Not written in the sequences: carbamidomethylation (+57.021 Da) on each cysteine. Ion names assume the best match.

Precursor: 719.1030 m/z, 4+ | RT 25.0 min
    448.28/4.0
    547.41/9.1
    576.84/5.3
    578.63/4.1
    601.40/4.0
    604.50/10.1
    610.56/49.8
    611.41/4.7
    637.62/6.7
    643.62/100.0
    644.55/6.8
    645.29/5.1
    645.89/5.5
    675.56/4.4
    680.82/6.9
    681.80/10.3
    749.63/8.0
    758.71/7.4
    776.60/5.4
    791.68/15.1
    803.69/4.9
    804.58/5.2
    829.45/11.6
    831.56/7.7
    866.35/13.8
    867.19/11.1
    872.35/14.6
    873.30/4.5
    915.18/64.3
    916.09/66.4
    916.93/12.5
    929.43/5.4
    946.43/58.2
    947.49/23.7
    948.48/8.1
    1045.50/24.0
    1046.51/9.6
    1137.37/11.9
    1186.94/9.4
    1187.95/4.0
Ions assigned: 448.28 = y4 | 547.41 = y5 +V | 675.56 = y6 +K | 804.58 = y7 +E | 576.84 = y10^2+ +GYQ | 645.29 = y11^2+ +H | 680.82 = y12^2+ +A | 749.63 = y13^2+ +H | 915.18 = y16^2+ +PSF | 610.56 = y16^3+ | 643.62 = y17^3+ +V | 681.80 = y18^3+ +D | 1137.37 = y20^2+ +DD | 1186.94 = y21^2+ +V | 791.68 = y21^3+ | 829.45 = y22^3+ +I | 872.35 = y23^3+ +E | 916.09 = y24^3+ +M | 601.40 = b5 | 831.56 = b7 +DD | 946.43 = b8 +D | 1045.50 = b9 +V | 604.50 = y16-18^3+ | 929.43 = b8-17 | 866.35 = y15^2+ or y23-18^3+ | 947.49 = b8 isotope | 1046.51 = b9 isotope
Peptide: KMEIVDDDVPSFHAHGYQEKVSSVR (almost certain)
Modified residues: none
Chemical formula: C125H193N35O41S
Monoisotopic mass: 2872.3814 Da
Explained intensity: 87%
Protein match: Beta-crystallin B2 (Crybb2, P62697)
Protein's organism: Rattus norvegicus
Precursor neutral mass: 2872.383 Da

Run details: Sample source (organism): Rattus norvegicus. Protease used: trypsin. Note that the instrument was LTQ Orbitrap Velos. Low-resolution MS/MS; allow 0.5 m/z on fragment masses.